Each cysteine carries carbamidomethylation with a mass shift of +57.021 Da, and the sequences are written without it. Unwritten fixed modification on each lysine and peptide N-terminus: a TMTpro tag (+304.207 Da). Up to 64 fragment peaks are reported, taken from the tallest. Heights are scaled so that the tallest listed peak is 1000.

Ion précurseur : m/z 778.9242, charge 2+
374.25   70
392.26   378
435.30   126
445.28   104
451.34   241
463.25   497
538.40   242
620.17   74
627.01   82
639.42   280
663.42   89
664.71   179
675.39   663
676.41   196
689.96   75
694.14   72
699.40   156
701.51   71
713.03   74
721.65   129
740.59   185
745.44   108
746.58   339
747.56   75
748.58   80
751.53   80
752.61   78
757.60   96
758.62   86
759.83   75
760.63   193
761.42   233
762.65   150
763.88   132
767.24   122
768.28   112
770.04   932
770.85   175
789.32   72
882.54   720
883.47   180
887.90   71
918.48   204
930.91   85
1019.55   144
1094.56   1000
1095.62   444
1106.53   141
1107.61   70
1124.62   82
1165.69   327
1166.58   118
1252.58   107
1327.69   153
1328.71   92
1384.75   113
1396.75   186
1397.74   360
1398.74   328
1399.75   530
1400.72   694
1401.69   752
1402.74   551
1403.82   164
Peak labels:
mz,ion
392.26,b1
435.30,a2
445.28,b2-H2O
451.34,y1
463.25,b2
538.40,y2
639.42,y3
675.39,b4
676.41,b4 M+1
751.53,y4-NH3
761.42,a5
770.04,parent-H2O^2+
789.32,b5
882.54,y5
883.47,y5 M+1
918.48,b6
1019.55,b7
1094.56,y7
1095.62,y7 M+1
1106.53,b8
1107.61,b8 M+1
1165.69,y8
1166.58,y8 M+1
Leading candidate: SAPDNETSK
Match probability: 0.99
Modifications: only the fixed ones
Molecular formula: C53[13C]14H111N13[15N]4O24
Error: -0.0 ppm
Intensity explained: 50%
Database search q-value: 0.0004
Source protein: Centrosome and spindle pole-associated protein 1 (CSPP1, Q1MSJ5)
Taxon: Homo sapiens

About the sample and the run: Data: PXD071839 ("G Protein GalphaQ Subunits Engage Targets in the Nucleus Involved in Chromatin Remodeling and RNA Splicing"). The sample analysed here came from Homo sapiens. Recorded for this sample: strain: HEK293A; material: cells; extract: streptavidin pulldown of biotinylated proteins; multiplexed conditions: Galphaq(Q209L)-TurboID, Galphaq(wild type)-TurboID, TurboID-CaaX control. Protease used: trypsin. The measurements used Orbitrap Fusion as the mass spectrometer and CID for fragmentation. MS2 resolution: low (0.5 m/z tolerance).